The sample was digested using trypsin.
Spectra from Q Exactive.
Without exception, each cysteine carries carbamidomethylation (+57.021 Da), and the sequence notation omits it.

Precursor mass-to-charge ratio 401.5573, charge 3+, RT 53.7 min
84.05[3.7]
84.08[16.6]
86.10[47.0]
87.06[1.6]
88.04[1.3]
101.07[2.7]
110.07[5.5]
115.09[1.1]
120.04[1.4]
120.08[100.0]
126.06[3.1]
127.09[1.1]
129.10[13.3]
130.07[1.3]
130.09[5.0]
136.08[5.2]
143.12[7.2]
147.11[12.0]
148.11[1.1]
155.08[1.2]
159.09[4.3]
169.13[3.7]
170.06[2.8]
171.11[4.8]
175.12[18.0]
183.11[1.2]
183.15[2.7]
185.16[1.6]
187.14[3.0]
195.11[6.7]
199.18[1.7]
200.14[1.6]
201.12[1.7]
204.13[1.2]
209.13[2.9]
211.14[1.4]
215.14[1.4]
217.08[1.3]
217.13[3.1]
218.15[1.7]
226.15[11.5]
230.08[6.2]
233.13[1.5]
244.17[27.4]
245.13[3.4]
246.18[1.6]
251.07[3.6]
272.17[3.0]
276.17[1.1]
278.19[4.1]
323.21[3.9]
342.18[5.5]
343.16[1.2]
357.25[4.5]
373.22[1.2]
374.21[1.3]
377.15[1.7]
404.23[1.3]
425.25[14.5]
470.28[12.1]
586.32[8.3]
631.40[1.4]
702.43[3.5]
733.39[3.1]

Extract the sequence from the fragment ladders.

The precursor ion (m/z 401.5573, charge 3+) has a neutral mass of 1201.650 Da.

We read the y series from the C-terminus, starting from water plus a proton (19.018):
y1 147.11: +128.09 = K
y2 244.17: +97.06 = P
y3 357.25: +113.08 = L/I
y5 586.32: +229.07 = a gap that fits D + N (order open)
y6 733.39: +147.07 = F
From the final y ion to the whole peptide (MH+): 469.27 = a gap of unknown composition

b series, read from the N-terminus, starting from a proton (1.007):
b2 226.15: +225.14 = a gap that fits K + P (order open)
b3 323.21: +97.06 = P
b4 470.28: +147.07 = F

The steps fix [gap 225.14]PFF[gap 229.07]LPK, where a mass stands for residues that they leave open. Leu and Ile weigh the same, so both are written L.

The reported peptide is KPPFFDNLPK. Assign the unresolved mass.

225.14: KP, 225.148 by calculation
229.07: DN, 229.070 by calculation
Whole peptide: calculated 1201.650 Da, measured 1201.650.

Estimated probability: 0.99
Peak labels: y1 at 147.11 | y2 at 244.17 | y3 at 357.25 | y5 at 586.32 | y6 at 733.39 | b2 at 226.15 | b3 at 323.21 | b4 at 470.28 | y1-H2O at 129.10 | y1-NH3 at 130.09 | b2-NH3 at 209.13 | LP-CO internal at 183.15 | PP internal at 195.11 | LP internal at 211.14 | PF-CO internal at 217.13 | DN internal at 230.08 | PF internal at 245.13 | PPF internal at 342.18 | DNL internal at 343.16 | FDN internal at 377.15 | imm(K-NH3) at 84.08 | imm(L/I) at 86.10 | imm(N) at 87.06 | imm(D) at 88.04 | imm(F) at 120.08